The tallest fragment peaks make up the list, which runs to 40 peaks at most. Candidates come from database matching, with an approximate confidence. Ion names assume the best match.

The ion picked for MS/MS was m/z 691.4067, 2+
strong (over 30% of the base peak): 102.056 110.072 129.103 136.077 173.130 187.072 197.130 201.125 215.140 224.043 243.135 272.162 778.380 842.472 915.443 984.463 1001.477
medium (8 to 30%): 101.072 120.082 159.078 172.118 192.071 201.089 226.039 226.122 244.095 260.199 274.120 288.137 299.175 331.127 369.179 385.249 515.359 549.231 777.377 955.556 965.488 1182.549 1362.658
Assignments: y2 +LK 260.199, y5 +GVV 515.359, y8 +PDN(deam) 842.472, y9 +L 955.556, y1-H2O 129.103, Q immonium 101.072
Peptide candidates: {"KQGILPDN(deam)GVVLK": 0.55}

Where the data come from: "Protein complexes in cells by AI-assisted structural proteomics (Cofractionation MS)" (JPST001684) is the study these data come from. In terms of species, the sample is from Bacillus subtilis subsp. subtilis str. 168. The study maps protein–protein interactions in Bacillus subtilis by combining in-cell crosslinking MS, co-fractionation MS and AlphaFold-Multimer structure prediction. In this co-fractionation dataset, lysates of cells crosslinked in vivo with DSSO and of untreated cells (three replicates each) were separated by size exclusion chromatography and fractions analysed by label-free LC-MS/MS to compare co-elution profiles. Experimental condition: strain: 168. The protease here was trypsin. The instrument was Q Exactive.